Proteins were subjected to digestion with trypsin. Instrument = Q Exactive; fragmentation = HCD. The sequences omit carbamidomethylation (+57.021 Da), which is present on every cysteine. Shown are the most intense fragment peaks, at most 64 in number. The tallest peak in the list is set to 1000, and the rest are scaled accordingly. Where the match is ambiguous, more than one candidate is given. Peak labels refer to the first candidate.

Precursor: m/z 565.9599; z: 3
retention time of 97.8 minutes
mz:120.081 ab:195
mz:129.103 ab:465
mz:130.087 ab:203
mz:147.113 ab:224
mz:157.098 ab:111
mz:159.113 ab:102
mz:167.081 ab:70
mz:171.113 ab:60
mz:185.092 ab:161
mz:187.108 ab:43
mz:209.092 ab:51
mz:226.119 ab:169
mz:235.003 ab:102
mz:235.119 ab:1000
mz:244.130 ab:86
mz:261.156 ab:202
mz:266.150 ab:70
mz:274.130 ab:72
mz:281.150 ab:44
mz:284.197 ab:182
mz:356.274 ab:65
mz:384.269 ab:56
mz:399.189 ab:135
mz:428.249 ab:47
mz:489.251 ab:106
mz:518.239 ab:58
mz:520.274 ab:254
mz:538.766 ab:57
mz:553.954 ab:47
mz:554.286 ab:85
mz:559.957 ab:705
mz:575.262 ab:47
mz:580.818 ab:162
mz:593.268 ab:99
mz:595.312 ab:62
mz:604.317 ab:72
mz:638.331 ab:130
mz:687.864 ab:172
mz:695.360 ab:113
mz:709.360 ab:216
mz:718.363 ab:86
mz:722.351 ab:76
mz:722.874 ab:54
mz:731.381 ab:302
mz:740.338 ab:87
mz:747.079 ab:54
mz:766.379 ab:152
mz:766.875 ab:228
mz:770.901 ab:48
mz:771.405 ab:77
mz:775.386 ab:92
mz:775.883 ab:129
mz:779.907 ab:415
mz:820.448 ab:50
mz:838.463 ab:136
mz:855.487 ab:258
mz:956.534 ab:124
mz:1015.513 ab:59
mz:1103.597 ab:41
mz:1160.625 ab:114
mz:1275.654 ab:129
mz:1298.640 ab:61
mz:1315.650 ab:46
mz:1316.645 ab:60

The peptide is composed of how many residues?
Length: 15 residues.

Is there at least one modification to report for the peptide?
None.

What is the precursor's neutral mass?
Mass (neutral) 1694.858 Da, computed as (m/z − 1.00728) × 3.

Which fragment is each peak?
235.119,b_2
559.957,prec-H2O^3+
129.103,y_1-H2O
779.907,y_14^2+
731.381,y_13^2+
855.487,y_7
520.274,y_14^3+
766.875,b_14-NH3^2+
147.113,y_1
709.360,b_13-H2O^2+
130.087,y_1-NH3
261.156,y_2
120.081,Imm-F
687.864,y_12^2+
580.818,y_10^2+
185.092,int. PS
766.379,b_14-H2O^2+
838.463,y_7-NH3
399.189,int. PSVD
638.331,y_11^2+
775.883,b_14^2+ isotope
1275.654,y_11
956.534,y_8
1160.625,y_10
157.098,int. PS-CO
489.251,y_4
159.113,int. SV-CO
593.268,b_6
775.386,b_14^2+
740.338,b_7
244.130,y_2-NH3
718.363,b_13^2+
771.405,y_14-H2O^2+ isotope
604.317,b_11^2+
167.081,int. PS-H2O
595.312,b_11-H2O^2+
518.239,b_5-H2O
538.766,b_10-H2O^2+
722.874,y_13-NH3^2+
770.901,y_14-H2O^2+
428.249,y_7^2+
575.262,b_6-H2O
187.108,int. SV
1103.597,y_9

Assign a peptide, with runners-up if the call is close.
HPSVDGFTPRLPMNK, 0.99